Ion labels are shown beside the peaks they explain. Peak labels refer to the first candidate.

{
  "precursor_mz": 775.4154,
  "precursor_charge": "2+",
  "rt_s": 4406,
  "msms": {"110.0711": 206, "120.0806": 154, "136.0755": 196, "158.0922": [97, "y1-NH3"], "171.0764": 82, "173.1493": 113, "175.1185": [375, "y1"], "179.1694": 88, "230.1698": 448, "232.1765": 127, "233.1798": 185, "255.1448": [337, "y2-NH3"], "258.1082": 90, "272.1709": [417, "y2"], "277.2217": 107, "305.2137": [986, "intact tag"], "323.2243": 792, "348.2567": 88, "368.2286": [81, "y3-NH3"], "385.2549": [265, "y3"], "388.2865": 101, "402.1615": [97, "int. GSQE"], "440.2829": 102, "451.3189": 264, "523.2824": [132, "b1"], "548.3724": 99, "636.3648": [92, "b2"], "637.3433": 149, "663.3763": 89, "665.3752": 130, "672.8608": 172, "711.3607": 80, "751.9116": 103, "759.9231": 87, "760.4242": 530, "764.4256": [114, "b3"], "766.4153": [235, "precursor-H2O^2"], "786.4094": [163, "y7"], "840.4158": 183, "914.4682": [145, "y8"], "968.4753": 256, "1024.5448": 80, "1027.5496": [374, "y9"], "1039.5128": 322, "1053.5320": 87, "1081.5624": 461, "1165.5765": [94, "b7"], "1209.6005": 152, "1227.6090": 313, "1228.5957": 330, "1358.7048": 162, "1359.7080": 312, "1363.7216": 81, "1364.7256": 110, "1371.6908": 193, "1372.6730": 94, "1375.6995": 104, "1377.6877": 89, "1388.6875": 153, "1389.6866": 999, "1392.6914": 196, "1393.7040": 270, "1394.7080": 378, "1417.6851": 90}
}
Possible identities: {"[TMTpro]-W[Dioxidation]LQGSQELPR": "90%"}
Formula: C62[13C]7H109N17[15N]2O21
Precursor error: -3.8 ppm
Backbone bonds with an ion: 6 of 9
Residues whose order the peaks leave open: G4-E7

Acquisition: The specimen is from Homo sapiens. Proteolysis: trypsin. Fragment spectra were generated by HCD and measured on Orbitrap Exploris 480.